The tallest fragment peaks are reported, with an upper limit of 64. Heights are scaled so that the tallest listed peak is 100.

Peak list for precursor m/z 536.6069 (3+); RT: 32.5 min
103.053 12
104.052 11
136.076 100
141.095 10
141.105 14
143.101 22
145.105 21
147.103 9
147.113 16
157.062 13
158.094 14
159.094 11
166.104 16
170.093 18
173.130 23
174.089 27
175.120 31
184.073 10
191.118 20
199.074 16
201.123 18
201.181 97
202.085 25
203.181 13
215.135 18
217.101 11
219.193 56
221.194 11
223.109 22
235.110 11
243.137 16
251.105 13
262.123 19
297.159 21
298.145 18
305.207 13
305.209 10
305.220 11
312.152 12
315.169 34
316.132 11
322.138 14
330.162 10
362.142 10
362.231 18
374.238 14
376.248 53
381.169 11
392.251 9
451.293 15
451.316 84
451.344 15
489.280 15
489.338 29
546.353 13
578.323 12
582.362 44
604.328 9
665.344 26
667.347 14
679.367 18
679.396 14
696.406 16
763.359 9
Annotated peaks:
y1 175.120
y6 665.344
b1 392.251
b4 667.347
y1-NH3 158.094
imm M 104.052
imm Y 136.076
Leading candidate: [iTRAQ8plex]-SMSGYLSGFQAR
How sure: low
Neutral mass: 1606.799 Da

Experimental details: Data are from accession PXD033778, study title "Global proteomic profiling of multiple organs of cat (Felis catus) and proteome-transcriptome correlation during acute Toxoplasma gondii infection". In terms of species, the sample is from Felis catus. The sample: time: 7 days post-infection. The digestion used trypsin. These spectra were measured on TripleTOF 5600.